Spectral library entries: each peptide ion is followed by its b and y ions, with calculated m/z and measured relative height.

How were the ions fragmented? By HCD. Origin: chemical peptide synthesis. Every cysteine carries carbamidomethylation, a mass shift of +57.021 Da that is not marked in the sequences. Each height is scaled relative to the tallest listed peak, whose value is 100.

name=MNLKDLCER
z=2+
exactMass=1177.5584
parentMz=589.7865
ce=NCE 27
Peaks
'175.119','11' <y1+>
'246.091','95' <b2+>
'304.162','4' <y2+>
'359.175','27' <b3+>
'410.703','15' <y6++>
'464.192','15' <y3+>
'467.245','48' <y7++>
'487.270','4' <b4+>
'524.266','62' <y8++>
'577.276','38' <y4+>
'602.297','14' <b5+>
'692.303','100' <y5+>
'715.381','3' <b6+>
'820.398','67' <y6+>
'875.411','1' <b7+>
'933.482','33' <y7+>
'1004.454','3' <b8+>
'1047.525','9' <y8+>
//

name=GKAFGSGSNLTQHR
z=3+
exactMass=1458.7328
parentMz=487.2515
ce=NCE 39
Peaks
'156.593','2' <y2++>
'175.119','44' <y1+>
'186.124','44' <b2+>
'257.161','15' <b3+>
'271.146','6' <y4++>
'312.178','34' <y2+>
'327.688','3' <y5++>
'384.709','2' <y6++>
'404.229','7' <b4+>
'428.225','5' <y7++>
'440.236','43' <y3+>
'456.736','5' <y8++>
'460.235','1' <b10++>
'461.251','2' <b5+>
'500.252','8' <y9++>
'510.759','2' <b11++>
'528.763','9' <y10++>
'541.284','100' <y4+>
'548.283','3' <b6+>
'602.297','5' <y11++>
'605.304','3' <b7+>
'637.815','2' <y12++>
'654.368','26' <y5+>
'692.336','5' <b8+>
'768.411','15' <y6+>
'806.379','11' <b9+>
'855.443','9' <y7+>
'912.465','13' <y8+>
'919.463','1' <b10+>
'999.497','7' <y9+>
'1020.511','1' <b11+>
'1056.518','21' <y10+>
//

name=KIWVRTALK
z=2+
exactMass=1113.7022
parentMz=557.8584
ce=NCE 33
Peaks
'147.113','25' <y1+>
'242.186','10' <b2+>
'260.197','10' <y2+>
'331.234','1' <y3+>
'428.264','5' <b7++>
'428.266','5' <b3+>
'432.282','3' <y4+>
'437.269','4' <y7++>
'484.806','2' <b8++>
'493.811','8' <y8++>
'588.383','7' <y5+>
'687.451','16' <y6+>
'784.483','2' <b6+>
'855.520','14' <b7+>
'873.531','100' <y7+>
'968.604','11' <b8+>
'986.615','40' <y8+>
//

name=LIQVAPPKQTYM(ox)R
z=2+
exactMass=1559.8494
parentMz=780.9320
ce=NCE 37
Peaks
'175.119','11' <y1+>
'227.175','33' <b2+>
'355.234','100' <b3+>
'454.302','14' <b4+>
'470.239','6' <y7++>
'518.766','34' <y8++>
'554.284','6' <y9++>
'939.472','18' <y7+>
'1036.524','52' <y8+>
'1107.562','17' <y9+>
'1206.630','6' <y10+>
//

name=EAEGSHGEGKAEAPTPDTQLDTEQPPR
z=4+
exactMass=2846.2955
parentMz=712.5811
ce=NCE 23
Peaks
'175.119','6' <y1+>
'185.116','19' <y3++>
'201.087','3' <b2+>
'272.172','7' <y2+>
'313.666','2' <y5++>
'364.190','5' <y6++>
'369.224','100' <y3+>
'421.704','3' <y7++>
'474.183','3' <b5+>
'478.246','9' <y8++>
'497.283','35' <y4+>
'527.233','3' <b11++>
'542.275','4' <y9++>
'555.245','1' <b17+++>
'588.927','14' <b18+++>
'591.755','6' <b12++>
'592.799','4' <y10++>
'626.326','28' <y5+>
'627.273','11' <b13++>
'631.613','10' <b19+++>
'669.308','11' <b20+++>
'675.800','2' <b14++>
'698.839','9' <y12++>
'707.650','5' <b21+++>
'726.323','59' <b15++>
'727.373','47' <y6+>
'741.333','16' <b22+++>
'784.347','4' <b23+++>
'797.306','3' <b8+>
'797.889','1' <y14++>
'827.033','2' <b24+++>
'832.363','28' <b17++>
'840.065','1' <y24+++>
'842.400','91' <y7+>
'882.887','22' <b18++>
'897.929','1' <y16++>
'946.917','82' <b19++>
'955.484','40' <y8+>
'982.422','1' <b10+>
'1003.458','15' <b20++>
'1053.460','3' <b11+>
'1060.972','16' <b21++>
'1083.543','2' <y9+>
'1111.496','4' <b22++>
'1176.017','5' <b23++>
'1182.502','2' <b12+>
'1184.591','1' <y10+>
'1240.046','5' <b24++>
'1253.539','2' <b13+>
'1451.640','1' <b15+>
//

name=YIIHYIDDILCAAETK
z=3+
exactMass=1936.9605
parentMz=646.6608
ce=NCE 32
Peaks
'147.113','46' <y1+>
'248.160','33' <y2+>
'377.203','14' <y3+>
'448.240','21' <y4+>
'517.253','13' <b8++>
'519.277','39' <y5+>
'527.298','25' <b4+>
'679.308','100' <y6+>
'690.361','34' <b5+>
'792.392','43' <y7+>
'1033.499','73' <b8+>
'1146.583','42' <b9+>
//

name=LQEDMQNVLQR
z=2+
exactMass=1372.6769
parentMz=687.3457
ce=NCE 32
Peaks
'175.119','60' <y1+>
'242.150','56' <b2+>
'303.178','24' <y2+>
'371.193','8' <b3+>
'416.262','39' <y3+>
'486.219','8' <b4+>
'515.330','12' <y4+>
'617.260','2' <b5+>
'629.373','31' <y5+>
'757.432','27' <y6+>
'888.472','33' <y7+>
'1003.499','43' <y8+>
'1132.542','100' <y9+>
'1260.600','3' <y10+>
//

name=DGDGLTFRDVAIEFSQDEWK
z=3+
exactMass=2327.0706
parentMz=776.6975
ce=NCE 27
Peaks
'147.113','14' <y1+>
'173.056','8' <b2+>
'288.083','12' <b3+>
'333.192','21' <y2+>
'345.104','13' <b4+>
'396.680','4' <y6++>
'458.188','17' <b5+>
'462.235','8' <y3+>
'470.214','13' <y7++>
'489.220','10' <b9++>
'538.754','20' <b10++>
'559.236','6' <b6+>
'574.273','44' <b11++>
'577.262','21' <y4+>
'591.277','8' <y9++>
'630.815','11' <b12++>
'676.330','4' <y11++>
'695.336','13' <b13++>
'705.320','23' <y5+>
'768.870','3' <b14++>
'792.352','78' <y6+>
'811.894','5' <y13++>
'812.386','8' <b15++>
'862.405','8' <b8+>
'885.428','18' <y14++>
'935.952','66' <y15++>
'939.421','100' <y7+>
'977.432','15' <b9+>
'992.494','10' <y16++>
'1021.005','17' <y17++>
'1068.463','85' <y8+>
'1078.518','10' <y18++>
'1147.538','93' <b11+>
'1181.547','23' <y9+>
'1252.584','15' <y10+>
'1260.622','30' <b12+>
'1389.664','18' <b13+>
//

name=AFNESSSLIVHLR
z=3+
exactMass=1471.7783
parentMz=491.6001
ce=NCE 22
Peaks
'175.119','1' <y1+>
'219.113','17' <b2+>
'262.669','1' <y4++>
'288.203','1' <y2+>
'319.211','1' <y5++>
'333.156','2' <b3+>
'375.753','1' <y6++>
'419.269','1' <y7++>
'425.262','3' <y3+>
'462.785','4' <y8++>
'506.301','18' <y9++>
'524.330','6' <y4+>
'570.822','16' <y10++>
'627.844','100' <y11++>
'637.414','4' <y5+>
'701.378','6' <y12++>
'750.498','2' <y6+>
'836.378','1' <b8+>
'837.531','2' <y7+>
'924.562','2' <y8+>
'1011.595','4' <y9+>
//

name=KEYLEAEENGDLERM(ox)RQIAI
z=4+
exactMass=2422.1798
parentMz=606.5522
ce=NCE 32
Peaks
'132.102','21' <y1+>
'203.139','13' <y2+>
'258.145','18' <b2+>
'332.171','5' <b5++>
'367.690','3' <b6++>
'421.208','25' <b3+>
'432.211','2' <b7++>
'452.263','8' <y7++>
'516.785','4' <y8++>
'534.292','46' <b4+>
'573.327','27' <y9++>
'630.840','12' <y10++>
'659.351','59' <y11++>
'663.335','58' <b5+>
'716.372','100' <y12++>
'734.372','55' <b6+>
'764.702','2' <b19+++>
'780.894','75' <y13++>
'845.415','30' <y14++>
'863.415','23' <b7+>
'880.933','15' <y15++>
'992.457','5' <b8+>
//

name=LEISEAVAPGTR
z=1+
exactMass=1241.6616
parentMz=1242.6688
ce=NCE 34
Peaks
'175.119','56' <y1+>
'243.134','33' <b2+>
'276.167','9' <y2+>
'333.188','3' <y3+>
'356.218','15' <b3+>
'430.241','100' <y4+>
'443.250','5' <b4+>
'501.278','36' <y5+>
'572.293','14' <b5+>
'600.346','16' <y6+>
'643.330','37' <b6+>
'671.383','97' <y7+>
'742.398','16' <b7+>
'800.426','8' <y8+>
'813.435','13' <b8+>
'887.458','9' <y9+>
'1000.542','83' <y10+>
//

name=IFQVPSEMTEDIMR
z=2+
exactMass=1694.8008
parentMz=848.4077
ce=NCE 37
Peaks
'175.119','13' <y1+>
'261.160','28' <b2+>
'306.159','4' <y2+>
'389.218','34' <b3+>
'419.243','24' <y3+>
'488.287','2' <b4+>
'534.270','6' <y4+>
'604.768','2' <y10++>
'663.313','2' <y5+>
'764.361','4' <y6+>
'895.401','11' <y7+>
'1024.444','4' <y8+>
'1111.476','11' <y9+>
'1208.529','100' <y10+>
'1307.597','10' <y11+>
'1435.656','2' <y12+>
//

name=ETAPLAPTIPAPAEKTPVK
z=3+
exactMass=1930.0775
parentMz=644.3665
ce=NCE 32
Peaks
'147.113','8' <y1+>
'231.098','9' <b2+>
'302.135','4' <b3+>
'343.234','8' <y3+>
'399.187','1' <b4+>
'435.258','54' <y8++>
'444.282','5' <y4+>
'470.777','4' <y9++>
'512.271','2' <b5+>
'519.303','32' <y10++>
'572.377','4' <y5+>
'575.845','10' <y11++>
'583.309','7' <b6+>
'674.895','42' <y13++>
'701.419','7' <y6+>
'710.414','21' <y14++>
'766.956','3' <y15++>
'772.456','6' <y7+>
'781.409','2' <b8+>
'815.482','12' <y16++>
'851.001','3' <y17++>
'869.509','40' <y8+>
'940.546','7' <y9+>
'1037.599','100' <y10+>
'1150.683','4' <y11+>
'1251.731','3' <y12+>
'1348.783','11' <y13+>
'1419.821','1' <y14+>
//

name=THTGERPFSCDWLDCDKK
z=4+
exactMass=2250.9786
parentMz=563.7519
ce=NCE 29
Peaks
'138.108','5' <y2++>
'147.113','23' <y1+>
'239.114','53' <b2+>
'275.208','29' <y2+>
'275.636','7' <y4++>
'333.150','11' <y5++>
'340.162','4' <b3+>
'389.692','12' <y6++>
'390.193','6' <b7++>
'482.731','19' <y7++>
'492.210','8' <b12+++>
'507.244','9' <b9++>
'550.265','21' <y4+>
'587.259','4' <b10++>
'638.282','13' <y15+++>
'644.772','100' <b11++>
'665.292','87' <y5+>
'671.965','60' <y16+++>
'682.327','13' <b6+>
'737.812','43' <b12++>
'778.376','42' <y6+>
'779.379','13' <b7+>
'785.837','7' <y12++>
'851.868','9' <b14++>
'964.456','5' <y7+>
'989.396','5' <b16++>
'1013.480','5' <b9+>
'1288.537','5' <b11+>
//